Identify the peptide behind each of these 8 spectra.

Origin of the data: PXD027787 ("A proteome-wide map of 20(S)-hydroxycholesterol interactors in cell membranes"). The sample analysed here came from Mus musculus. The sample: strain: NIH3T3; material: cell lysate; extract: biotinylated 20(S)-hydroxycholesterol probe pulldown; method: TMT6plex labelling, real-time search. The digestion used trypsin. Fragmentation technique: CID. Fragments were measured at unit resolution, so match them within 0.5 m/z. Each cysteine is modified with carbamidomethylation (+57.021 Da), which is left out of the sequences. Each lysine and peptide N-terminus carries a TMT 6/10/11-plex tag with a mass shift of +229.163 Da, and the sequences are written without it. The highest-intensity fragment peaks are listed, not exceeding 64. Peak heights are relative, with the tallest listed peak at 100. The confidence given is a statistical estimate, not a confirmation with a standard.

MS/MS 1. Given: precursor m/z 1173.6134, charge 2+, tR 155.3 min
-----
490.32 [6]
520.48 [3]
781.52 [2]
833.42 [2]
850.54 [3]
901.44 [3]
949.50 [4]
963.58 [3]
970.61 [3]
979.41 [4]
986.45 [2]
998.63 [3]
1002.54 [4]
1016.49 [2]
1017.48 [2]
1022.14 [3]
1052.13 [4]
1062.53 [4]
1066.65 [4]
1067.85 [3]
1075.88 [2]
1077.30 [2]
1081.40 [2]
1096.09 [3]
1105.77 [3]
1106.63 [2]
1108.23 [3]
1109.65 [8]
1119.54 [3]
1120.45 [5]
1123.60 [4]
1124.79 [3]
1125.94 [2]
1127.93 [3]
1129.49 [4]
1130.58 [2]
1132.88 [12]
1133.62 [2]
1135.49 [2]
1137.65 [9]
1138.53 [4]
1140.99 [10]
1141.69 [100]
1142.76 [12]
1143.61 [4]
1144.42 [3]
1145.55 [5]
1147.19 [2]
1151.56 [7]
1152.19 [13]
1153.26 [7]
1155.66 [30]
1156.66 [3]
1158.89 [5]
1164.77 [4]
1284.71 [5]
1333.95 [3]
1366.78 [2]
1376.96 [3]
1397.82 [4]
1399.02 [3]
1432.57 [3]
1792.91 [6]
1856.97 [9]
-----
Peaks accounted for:
y3: 520.48
y6: 850.54
y8: 1066.65
y9: 1137.65
y10: 1284.71
y11: 1397.82
y15: 1856.97
y16++: 1002.54
b2: 490.32
b6: 949.50
b7: 1062.53
y6-NH3: 833.42
y9-H2O: 1119.54
precursor-H2O++: 1164.77
y8 13C: 1067.85
y9 13C: 1138.53
y11 13C: 1399.02
Likeliest peptide: LFPNTM[Oxidation]LFASEACVGSK
Confidence: 0.90
Theoretical neutral mass: 2345.2165 Da | Cleavages seen: 8 of 16 | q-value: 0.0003

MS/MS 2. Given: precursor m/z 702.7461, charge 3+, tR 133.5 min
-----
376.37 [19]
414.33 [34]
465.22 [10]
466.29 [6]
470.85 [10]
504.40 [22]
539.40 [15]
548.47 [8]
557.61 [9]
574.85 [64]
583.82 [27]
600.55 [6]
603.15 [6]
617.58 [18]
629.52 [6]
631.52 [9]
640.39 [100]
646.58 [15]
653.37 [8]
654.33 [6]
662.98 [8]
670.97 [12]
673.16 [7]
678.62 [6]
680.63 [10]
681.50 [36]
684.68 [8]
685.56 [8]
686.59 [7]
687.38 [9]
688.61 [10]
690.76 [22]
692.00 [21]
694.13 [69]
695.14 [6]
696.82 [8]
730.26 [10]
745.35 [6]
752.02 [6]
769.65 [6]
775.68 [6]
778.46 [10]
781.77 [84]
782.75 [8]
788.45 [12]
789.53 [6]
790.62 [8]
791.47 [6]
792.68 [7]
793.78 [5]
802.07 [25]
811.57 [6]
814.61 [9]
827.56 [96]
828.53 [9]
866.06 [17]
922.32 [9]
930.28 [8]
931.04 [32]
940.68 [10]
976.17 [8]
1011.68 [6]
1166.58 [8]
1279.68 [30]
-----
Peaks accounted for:
y1: 376.37
y2: 504.40
y3: 617.58
y5: 827.56
y5++: 414.33
y6: 940.68
y6++: 470.85
y7: 1011.68
y13++: 788.45
b9++: 548.47
b10: 1166.58
b10++: 583.82
b11: 1279.68
b11++: 640.39
b14++: 802.07
b15++: 866.06
b9-H2O++: 539.40
b10-H2O++: 574.85
b11-H2O++: 631.52
precursor-H2O+++: 696.82
y5 13C: 828.53
Likeliest peptide: TVTSAAM[Oxidation]TSALPIIQK
Confidence: 0.99
Theoretical neutral mass: 2105.2172 Da | Cleavages seen: 7 of 15 | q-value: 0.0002

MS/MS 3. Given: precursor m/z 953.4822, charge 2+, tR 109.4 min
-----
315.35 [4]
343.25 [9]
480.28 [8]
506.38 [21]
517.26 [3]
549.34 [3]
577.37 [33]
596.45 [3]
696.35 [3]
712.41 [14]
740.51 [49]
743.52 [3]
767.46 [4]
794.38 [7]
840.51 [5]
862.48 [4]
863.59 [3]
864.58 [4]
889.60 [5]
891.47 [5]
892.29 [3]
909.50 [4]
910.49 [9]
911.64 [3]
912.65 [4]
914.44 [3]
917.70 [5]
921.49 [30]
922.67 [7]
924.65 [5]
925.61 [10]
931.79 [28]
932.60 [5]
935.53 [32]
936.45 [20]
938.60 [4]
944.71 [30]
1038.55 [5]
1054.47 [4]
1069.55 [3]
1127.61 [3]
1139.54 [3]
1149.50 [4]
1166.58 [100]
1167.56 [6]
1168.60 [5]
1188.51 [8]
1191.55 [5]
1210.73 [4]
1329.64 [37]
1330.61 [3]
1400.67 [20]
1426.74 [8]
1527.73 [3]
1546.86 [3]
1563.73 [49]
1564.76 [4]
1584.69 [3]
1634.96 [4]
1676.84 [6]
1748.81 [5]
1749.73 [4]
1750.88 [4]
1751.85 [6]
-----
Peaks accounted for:
y4: 480.28
y6: 696.35
y7: 767.46
y10: 1069.55
y11: 1166.58
y12: 1329.64
y13: 1400.67
y14: 1563.73
b1: 343.25
b2: 506.38
b3: 577.37
b4: 740.51
b6: 924.65
b7: 1038.55
b8: 1139.54
b9: 1210.73
b11: 1426.74
b12: 1527.73
b13: 1584.69
y11-NH3: 1149.50
a1: 315.35
a3: 549.34
a4: 712.41
precursor-H2O++: 944.71
y11 13C: 1167.56
y12 13C: 1330.61
y14 13C: 1564.76
Likeliest peptide: IYAYPSNTASETGFR
Confidence: 0.99
Theoretical neutral mass: 1904.9471 Da | Cleavages seen: 12 of 14 | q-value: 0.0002

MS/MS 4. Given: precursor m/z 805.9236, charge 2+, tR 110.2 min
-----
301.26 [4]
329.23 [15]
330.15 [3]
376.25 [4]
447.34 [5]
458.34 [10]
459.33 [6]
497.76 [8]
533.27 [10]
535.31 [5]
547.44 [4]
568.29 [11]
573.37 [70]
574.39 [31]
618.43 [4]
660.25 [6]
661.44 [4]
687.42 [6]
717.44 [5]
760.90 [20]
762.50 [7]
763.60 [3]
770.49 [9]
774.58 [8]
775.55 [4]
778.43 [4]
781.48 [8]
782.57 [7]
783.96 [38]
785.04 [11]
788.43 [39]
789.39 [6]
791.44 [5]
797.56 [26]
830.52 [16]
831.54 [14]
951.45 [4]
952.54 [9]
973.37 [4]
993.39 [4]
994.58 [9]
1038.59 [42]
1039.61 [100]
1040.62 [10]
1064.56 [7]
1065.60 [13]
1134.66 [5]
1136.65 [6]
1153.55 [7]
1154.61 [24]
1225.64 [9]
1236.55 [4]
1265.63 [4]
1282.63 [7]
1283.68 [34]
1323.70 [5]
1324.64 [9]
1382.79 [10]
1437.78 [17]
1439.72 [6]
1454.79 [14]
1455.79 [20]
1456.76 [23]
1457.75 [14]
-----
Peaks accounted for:
y4: 547.44
y5: 618.43
y6: 781.48
y8: 951.45
y9: 1038.59
y10: 1153.55
y11: 1282.63
b1: 329.23
b2: 458.34
b3: 573.37
b4: 660.25
b5: 717.44
b6: 830.52
b8: 1064.56
b10: 1323.70
y10-NH3: 1136.65
y10-H2O++: 568.29
y11-NH3: 1265.63
a1: 301.26
b3 13C: 574.39
Likeliest peptide: VEDSGIYACVIR
Confidence: 0.99
Theoretical neutral mass: 1609.8337 Da | Cleavages seen: 9 of 11 | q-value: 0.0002

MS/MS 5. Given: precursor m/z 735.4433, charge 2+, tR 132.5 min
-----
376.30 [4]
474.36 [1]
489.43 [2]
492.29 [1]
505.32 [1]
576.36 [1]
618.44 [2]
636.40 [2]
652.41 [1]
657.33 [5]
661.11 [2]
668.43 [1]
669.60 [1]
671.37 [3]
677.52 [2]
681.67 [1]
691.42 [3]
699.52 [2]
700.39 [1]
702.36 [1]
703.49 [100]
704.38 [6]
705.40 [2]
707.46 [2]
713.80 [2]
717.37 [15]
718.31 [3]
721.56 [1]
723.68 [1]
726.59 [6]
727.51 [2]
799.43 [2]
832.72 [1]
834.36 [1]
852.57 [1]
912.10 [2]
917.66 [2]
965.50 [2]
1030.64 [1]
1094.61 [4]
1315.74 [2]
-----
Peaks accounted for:
y1: 376.30
y2: 489.43
y3: 652.41
y6: 965.50
b4: 705.40
b7: 1094.61
precursor-H2O++: 726.59
Likeliest peptide: M[Oxidation]QLSLYIK
Confidence: 0.90
Theoretical neutral mass: 1468.8729 Da | Cleavages seen: 5 of 7 | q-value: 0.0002

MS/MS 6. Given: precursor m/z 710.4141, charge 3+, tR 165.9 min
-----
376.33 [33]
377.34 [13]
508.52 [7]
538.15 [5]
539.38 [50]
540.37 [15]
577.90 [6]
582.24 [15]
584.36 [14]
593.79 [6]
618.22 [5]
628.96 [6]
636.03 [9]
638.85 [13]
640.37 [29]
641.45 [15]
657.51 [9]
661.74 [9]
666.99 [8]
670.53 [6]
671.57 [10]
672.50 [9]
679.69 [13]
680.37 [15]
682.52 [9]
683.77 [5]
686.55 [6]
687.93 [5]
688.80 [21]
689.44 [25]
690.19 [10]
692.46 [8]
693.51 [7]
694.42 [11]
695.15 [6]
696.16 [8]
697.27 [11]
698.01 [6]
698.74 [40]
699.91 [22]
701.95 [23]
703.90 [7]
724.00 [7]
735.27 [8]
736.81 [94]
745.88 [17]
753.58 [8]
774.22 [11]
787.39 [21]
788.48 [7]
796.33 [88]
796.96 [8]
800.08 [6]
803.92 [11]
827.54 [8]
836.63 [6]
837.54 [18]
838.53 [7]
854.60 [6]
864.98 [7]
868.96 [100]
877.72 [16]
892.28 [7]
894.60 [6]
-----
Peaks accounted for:
y1: 376.33
y2: 539.38
y3: 640.37
y4: 753.58
y5: 854.60
y10++: 686.55
b4: 671.57
b13++: 796.33
b14++: 877.72
y5-H2O: 836.63
y5-NH3: 837.54
b12-H2O++: 736.81
y3 13C: 641.45
y5-NH3 13C: 838.53
Likeliest peptide: SLQLSAEGFLTLTYK
Confidence: 0.99
Theoretical neutral mass: 2128.2186 Da | Cleavages seen: 7 of 14 | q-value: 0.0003

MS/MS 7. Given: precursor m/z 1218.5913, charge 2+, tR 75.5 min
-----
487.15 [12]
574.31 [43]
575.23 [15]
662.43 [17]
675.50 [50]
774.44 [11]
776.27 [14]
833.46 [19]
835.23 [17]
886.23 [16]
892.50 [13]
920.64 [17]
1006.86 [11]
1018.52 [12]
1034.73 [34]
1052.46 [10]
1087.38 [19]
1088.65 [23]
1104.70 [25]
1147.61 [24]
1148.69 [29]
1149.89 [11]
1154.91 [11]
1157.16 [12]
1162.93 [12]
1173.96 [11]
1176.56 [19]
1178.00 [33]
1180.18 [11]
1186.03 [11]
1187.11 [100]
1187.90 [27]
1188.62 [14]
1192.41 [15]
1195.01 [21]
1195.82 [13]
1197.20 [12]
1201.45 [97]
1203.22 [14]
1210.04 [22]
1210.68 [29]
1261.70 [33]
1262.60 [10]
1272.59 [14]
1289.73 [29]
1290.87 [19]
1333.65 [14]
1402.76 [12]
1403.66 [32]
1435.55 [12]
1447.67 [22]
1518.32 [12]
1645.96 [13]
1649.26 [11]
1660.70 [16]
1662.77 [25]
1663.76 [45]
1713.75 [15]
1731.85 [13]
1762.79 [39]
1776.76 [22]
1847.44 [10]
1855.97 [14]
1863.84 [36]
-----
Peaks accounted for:
y6: 574.31
y8: 774.44
y11: 1104.70
y13: 1289.73
y14: 1402.76
y17: 1660.70
b5: 675.50
b6: 776.27
b7: 833.46
b8: 920.64
b9: 1034.73
b10: 1147.61
b11: 1261.70
b15: 1662.77
y13-NH3: 1272.59
b15-NH3: 1645.96
a8: 892.50
y6 13C: 575.23
b11 13C: 1262.60
y13 13C: 1290.87
Likeliest peptide: SAGTETGSNINANSELSPSAGSR
Confidence: 0.90
Theoretical neutral mass: 2435.1727 Da | Cleavages seen: 10 of 22 | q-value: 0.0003

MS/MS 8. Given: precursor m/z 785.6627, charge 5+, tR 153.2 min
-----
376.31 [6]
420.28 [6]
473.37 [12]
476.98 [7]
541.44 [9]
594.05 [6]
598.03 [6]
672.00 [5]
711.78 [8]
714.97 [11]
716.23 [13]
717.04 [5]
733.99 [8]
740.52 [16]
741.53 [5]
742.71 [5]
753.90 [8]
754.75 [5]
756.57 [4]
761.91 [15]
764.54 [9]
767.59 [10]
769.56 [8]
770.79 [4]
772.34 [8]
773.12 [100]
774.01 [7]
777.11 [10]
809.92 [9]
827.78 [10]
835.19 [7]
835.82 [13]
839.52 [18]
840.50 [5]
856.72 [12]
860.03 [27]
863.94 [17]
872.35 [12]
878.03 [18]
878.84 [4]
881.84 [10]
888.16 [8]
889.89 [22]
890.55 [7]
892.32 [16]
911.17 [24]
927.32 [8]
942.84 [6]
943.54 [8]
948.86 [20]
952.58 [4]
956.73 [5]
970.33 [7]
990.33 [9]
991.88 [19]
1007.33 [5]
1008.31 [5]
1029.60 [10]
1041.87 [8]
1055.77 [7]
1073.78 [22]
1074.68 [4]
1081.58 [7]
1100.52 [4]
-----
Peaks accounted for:
y1: 376.31
y2: 473.37
y6: 881.84
y13++: 892.32
y14++: 956.73
y16++: 1073.78
y18+++: 878.03
y19+++: 911.17
y20+++: 948.86
y21+++: 991.88
y22+++: 1029.60
b6: 740.52
b7: 839.52
b8: 952.58
b9: 1081.58
b15++: 1007.33
b16+++: 714.97
b17+++: 733.99
y5-NH3: 767.59
b6 13C: 741.53
b7 13C: 840.50
Likeliest peptide: GLPAGDVLELVQKPHEGPGEM[Oxidation]GKPVVIPK
Confidence: 0.98
Theoretical neutral mass: 3923.2730 Da | Cleavages seen: 13 of 28 | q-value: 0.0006